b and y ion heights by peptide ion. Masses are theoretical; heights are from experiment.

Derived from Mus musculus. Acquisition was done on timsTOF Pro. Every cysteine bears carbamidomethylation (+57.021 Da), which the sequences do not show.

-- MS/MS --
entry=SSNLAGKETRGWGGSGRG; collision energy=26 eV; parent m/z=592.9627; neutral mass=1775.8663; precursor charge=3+
| M/Z | norm. int. | Ion |
| ---: | ---: | ---: |
| 402.1983 | 693 | b4 |
| 495.7468 | 307 | y10 2+ |
| 560.2681 | 378 | y11 2+ |
| 624.3156 | 646 | y12 2+ |
| 652.8264 | 677 | y13 2+ |
| 658.3519 | 543 | b7 |
| 688.3449 | 811 | y14 2+ |
| 733.3376 | 260 | y8 |
| 744.8870 | 480 | y15 2+ |
| 773.3738 | 307 | b16 2+ |
| 787.3945 | 378 | b8 |
| 801.9084 | 543 | y16 2+ |
| 851.4244 | 1000 | b17 2+ |

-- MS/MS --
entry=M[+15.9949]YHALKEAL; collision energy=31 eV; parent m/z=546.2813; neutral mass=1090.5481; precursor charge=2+
| M/Z | norm. int. | Ion |
| ---: | ---: | ---: |
| 311.1060 | 415 | b2 |
| 332.1816 | 179 | y3 |
| 448.1649 | 569 | b3 |
| 460.2766 | 179 | y4 |
| 519.2020 | 219 | b4 |
| 573.3607 | 496 | y5 |
| 632.2861 | 1000 | b5 |
| 644.3978 | 439 | y6 |
| 760.3810 | 390 | b6 |
| 781.4567 | 244 | y7 |
| 889.4236 | 146 | b7 |
| 944.5200 | 480 | y8 |
| 960.4608 | 195 | b8 |

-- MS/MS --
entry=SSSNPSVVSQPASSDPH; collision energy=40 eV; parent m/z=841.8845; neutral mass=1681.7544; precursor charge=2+
| M/Z | norm. int. | Ion |
| ---: | ---: | ---: |
| 542.2205 | 523 | y5 |
| 613.2576 | 101 | y6 |
| 659.2995 | 266 | b7 |
| 710.3104 | 1000 | y7 |
| 758.3679 | 642 | b8 |
| 925.4010 | 413 | y9 |
| 973.4585 | 110 | b10 |
| 1024.4694 | 725 | y10 |

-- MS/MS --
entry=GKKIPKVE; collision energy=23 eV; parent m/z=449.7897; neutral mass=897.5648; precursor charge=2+
| M/Z | norm. int. | Ion |
| ---: | ---: | ---: |
| 314.2187 | 820 | b3 |
| 427.3027 | 744 | b4 |
| 472.2766 | 769 | y4 |
| 524.3555 | 654 | b5 |
| 585.3607 | 603 | y5 |
| 652.4504 | 333 | b6 |
| 713.4556 | 1000 | y6 |
| 751.5189 | 449 | b7 |
| 841.5505 | 603 | y7 |

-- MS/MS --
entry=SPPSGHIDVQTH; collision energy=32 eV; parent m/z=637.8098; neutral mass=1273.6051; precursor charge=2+
| M/Z | norm. int. | Ion |
| ---: | ---: | ---: |
| 385.1830 | 364 | y3 |
| 426.1983 | 212 | b5 |
| 484.2514 | 434 | y4 |
| 676.3413 | 1000 | b7 |
| 712.3624 | 222 | y6 |
| 849.4213 | 545 | y7 |
| 906.4428 | 505 | y8 |
| 993.4749 | 101 | y9 |
| 1018.4952 | 697 | b10 |
| 1090.5276 | 485 | y10 |

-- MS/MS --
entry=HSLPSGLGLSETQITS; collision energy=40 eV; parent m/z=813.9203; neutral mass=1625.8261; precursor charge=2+
| M/Z | norm. int. | Ion |
| ---: | ---: | ---: |
| 320.1816 | 447 | y3 |
| 338.1823 | 524 | b3 |
| 448.2402 | 641 | y4 |
| 522.2671 | 845 | b5 |
| 549.2878 | 466 | y5 |
| 579.2885 | 427 | b6 |
| 692.3726 | 602 | b7 |
| 749.3940 | 427 | b8 |
| 765.3625 | 612 | y7 |
| 862.4781 | 1000 | b9 |
| 878.4465 | 223 | y8 |
| 935.4680 | 87 | y9 |
| 949.5101 | 311 | b10 |
| 1048.5521 | 456 | y10 |
| 1078.5527 | 660 | b11 |

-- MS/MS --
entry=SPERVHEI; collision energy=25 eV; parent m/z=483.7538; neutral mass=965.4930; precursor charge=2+
| M/Z | norm. int. | Ion |
| ---: | ---: | ---: |
| 314.1347 | 355 | b3 |
| 398.2034 | 529 | y3 |
| 470.2358 | 438 | b4 |
| 569.3042 | 298 | b5 |
| 706.3631 | 405 | b6 |
| 782.4155 | 1000 | y6 |
| 835.4057 | 91 | b7 |
| 879.4683 | 496 | y7 |

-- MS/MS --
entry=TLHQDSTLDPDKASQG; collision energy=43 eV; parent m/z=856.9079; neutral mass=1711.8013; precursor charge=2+
| M/Z | norm. int. | Ion |
| ---: | ---: | ---: |
| 352.1979 | 835 | b3 |
| 362.1670 | 739 | y4 |
| 480.2565 | 513 | b4 |
| 490.2620 | 296 | y5 |
| 595.2834 | 504 | b5 |
| 605.2889 | 878 | y6 |
| 682.3155 | 417 | b6 |
| 702.3417 | 1000 | y7 |
| 783.3632 | 435 | b7 |
| 817.3687 | 652 | y8 |
| 896.4472 | 322 | b8 |
| 930.4527 | 174 | y9 |
| 1011.4742 | 304 | b9 |

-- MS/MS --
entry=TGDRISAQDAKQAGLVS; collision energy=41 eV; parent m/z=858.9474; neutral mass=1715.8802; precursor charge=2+
| M/Z | norm. int. | Ion |
| ---: | ---: | ---: |
| 375.2238 | 593 | y4 |
| 543.2885 | 988 | b5 |
| 574.3195 | 543 | y6 |
| 630.3206 | 889 | b6 |
| 701.3577 | 629 | b7 |
| 773.4516 | 1000 | y8 |
| 829.4163 | 519 | b8 |
| 888.4785 | 593 | y9 |
| 944.4432 | 593 | b9 |
| 1015.4803 | 704 | b10 |

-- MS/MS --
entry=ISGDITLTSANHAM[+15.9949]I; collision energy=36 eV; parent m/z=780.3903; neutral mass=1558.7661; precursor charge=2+
| M/Z | norm. int. | Ion |
| ---: | ---: | ---: |
| 373.1718 | 733 | b4 |
| 486.2558 | 507 | b5 |
| 587.3035 | 1000 | b6 |
| 672.3134 | 653 | y6 |
| 759.3454 | 520 | y7 |
| 860.3931 | 440 | y8 |
| 973.4772 | 533 | y9 |
| 1074.5248 | 307 | y10 |

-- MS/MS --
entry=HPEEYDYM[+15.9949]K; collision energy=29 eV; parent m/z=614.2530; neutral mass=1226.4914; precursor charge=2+
| M/Z | norm. int. | Ion |
| ---: | ---: | ---: |
| 457.2115 | 850 | y3 |
| 572.2385 | 825 | y4 |
| 656.2675 | 238 | b5 |
| 735.3018 | 975 | y5 |
| 771.2944 | 525 | b6 |
| 864.3444 | 612 | y6 |
| 934.3577 | 638 | b7 |
| 993.3870 | 975 | y7 |
| 1081.3932 | 137 | b8 |
| 1090.4397 | 1000 | y8 |

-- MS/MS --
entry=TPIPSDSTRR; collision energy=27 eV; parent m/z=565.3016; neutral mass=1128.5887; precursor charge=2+
| M/Z | norm. int. | Ion |
| ---: | ---: | ---: |
| 432.2677 | 966 | y3 |
| 519.2997 | 876 | y4 |
| 611.3035 | 270 | b6 |
| 634.3267 | 854 | y5 |
| 721.3588 | 393 | y6 |
| 818.4115 | 1000 | y7 |
| 931.4955 | 517 | y8 |
| 955.4843 | 483 | b9 |

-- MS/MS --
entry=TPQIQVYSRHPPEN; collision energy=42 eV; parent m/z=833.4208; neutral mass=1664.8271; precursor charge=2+
| M/Z | norm. int. | Ion |
| ---: | ---: | ---: |
| 327.1663 | 955 | b3 |
| 440.2504 | 746 | b4 |
| 456.2089 | 1000 | y4 |
| 593.2678 | 761 | y5 |
| 667.3774 | 925 | b6 |
| 749.3689 | 612 | y6 |
| 830.4407 | 537 | b7 |
| 836.4009 | 433 | y7 |
| 999.4643 | 313 | y8 |
| 1098.5327 | 642 | y9 |

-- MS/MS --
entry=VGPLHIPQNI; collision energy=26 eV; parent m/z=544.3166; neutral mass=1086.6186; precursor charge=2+
| M/Z | norm. int. | Ion |
| ---: | ---: | ---: |
| 367.2340 | 1000 | b4 |
| 374.2034 | 586 | y3 |
| 471.2562 | 697 | y4 |
| 504.2929 | 768 | b5 |
| 584.3402 | 515 | y5 |
| 617.3770 | 768 | b6 |
| 714.4297 | 505 | b7 |
| 721.3992 | 495 | y6 |
| 834.4832 | 354 | y7 |
| 842.4883 | 717 | b8 |
| 931.5359 | 505 | y8 |
| 956.5312 | 303 | b9 |
| 988.5574 | 192 | y9 |